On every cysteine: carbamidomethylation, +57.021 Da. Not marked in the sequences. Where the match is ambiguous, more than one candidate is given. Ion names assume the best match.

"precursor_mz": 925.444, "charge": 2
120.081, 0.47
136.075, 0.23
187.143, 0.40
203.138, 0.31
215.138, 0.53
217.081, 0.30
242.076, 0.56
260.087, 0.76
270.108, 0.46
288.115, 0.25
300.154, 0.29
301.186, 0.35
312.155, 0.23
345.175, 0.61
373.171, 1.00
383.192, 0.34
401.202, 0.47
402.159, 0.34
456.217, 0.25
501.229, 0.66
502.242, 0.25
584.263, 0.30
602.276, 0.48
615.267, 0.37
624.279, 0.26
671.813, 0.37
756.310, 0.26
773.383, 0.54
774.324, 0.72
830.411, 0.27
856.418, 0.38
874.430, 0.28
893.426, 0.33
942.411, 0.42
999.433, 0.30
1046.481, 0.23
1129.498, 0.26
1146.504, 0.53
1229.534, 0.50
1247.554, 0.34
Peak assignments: 203.138 is y(2) +LA, 260.087 is b(3) +DSG, 373.171 is b(4) +L, 501.229 is b(5) +Q, 602.276 is b(6) +T, 774.324 is b(8) +GD, 942.411 is b(10) +PA, 999.433 is b(11) +G, 1146.504 is b(12) +F, 1247.554 is b(13) +T, 401.202 is y(4)-H2O, 242.076 is b(3)-H2O, 584.263 is b(6)-H2O, 756.310 is b(8)-H2O, 1229.534 is b(13)-H2O, 345.175 is a(4), 187.143 is internal TL-CO, 215.138 is internal TL, 217.081 is internal DT, 270.108 is internal GDP, 300.154 is internal LAD, 402.159 is internal QTGD, 120.081 is imm F
Peptide: DSGLQTGDPAGFTLADTLA
P(correct): 99%
Other candidates: none in contention
Chemical formula: C79H124N20O31 | Share of listed intensity explained: 68% | Backbone bonds with an ion: 10 of 18 | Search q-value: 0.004 | Termini: one end was not made by the enzyme

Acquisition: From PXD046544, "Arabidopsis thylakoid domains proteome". The sample is from Arabidopsis thaliana. Sample details: strain: Col-0; genotype: wild type; material: thylakoid stroma lamellae fraction. Digestion was done with trypsin. Recorded with HCD fragmentation (instrument: Q Exactive).